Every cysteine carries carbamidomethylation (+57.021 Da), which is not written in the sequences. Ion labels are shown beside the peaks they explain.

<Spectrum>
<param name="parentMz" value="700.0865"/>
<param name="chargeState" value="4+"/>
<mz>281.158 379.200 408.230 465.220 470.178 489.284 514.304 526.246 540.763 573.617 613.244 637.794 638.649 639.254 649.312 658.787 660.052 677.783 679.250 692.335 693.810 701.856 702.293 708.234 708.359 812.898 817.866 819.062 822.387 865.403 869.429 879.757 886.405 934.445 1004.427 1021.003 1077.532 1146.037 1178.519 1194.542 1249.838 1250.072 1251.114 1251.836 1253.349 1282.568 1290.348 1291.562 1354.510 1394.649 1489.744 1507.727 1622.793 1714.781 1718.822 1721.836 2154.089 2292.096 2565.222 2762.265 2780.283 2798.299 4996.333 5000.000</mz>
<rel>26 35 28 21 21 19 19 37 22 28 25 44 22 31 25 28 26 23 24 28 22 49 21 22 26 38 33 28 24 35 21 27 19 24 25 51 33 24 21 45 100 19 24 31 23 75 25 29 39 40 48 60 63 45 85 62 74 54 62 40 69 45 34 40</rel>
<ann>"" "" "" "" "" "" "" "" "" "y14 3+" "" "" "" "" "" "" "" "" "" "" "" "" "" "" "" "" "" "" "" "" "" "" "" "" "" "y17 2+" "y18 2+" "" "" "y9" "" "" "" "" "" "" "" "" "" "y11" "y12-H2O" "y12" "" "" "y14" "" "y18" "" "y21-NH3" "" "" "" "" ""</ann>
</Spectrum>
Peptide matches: {"NTQYHLQGHPNIISCLCVSEDRR": 0.90}
PTMs: only the fixed ones; Elemental formula: C116H185N39O38S2; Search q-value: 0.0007; Protein match: Cilia- and flagella-associated protein 251 (Cfap251, E9Q743); Location: 439-461; Taxon: Mus musculus; Neutral mass: 2796.317 Da; Residues the ladder does not order: N1-H5, Q7-H9, P10-N11, I13-S14, C15-R23

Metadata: Sample organism: Mus musculus. Experimental condition: material: sperm from caudal epididymis; time: 8 weeks old; multiplexed genotypes: Tmem232 knockout and wild type. The sample was digested using trypsin. Data acquired on timsTOF Pro. Charge deconvolution was applied to those fragments whose charge was readable.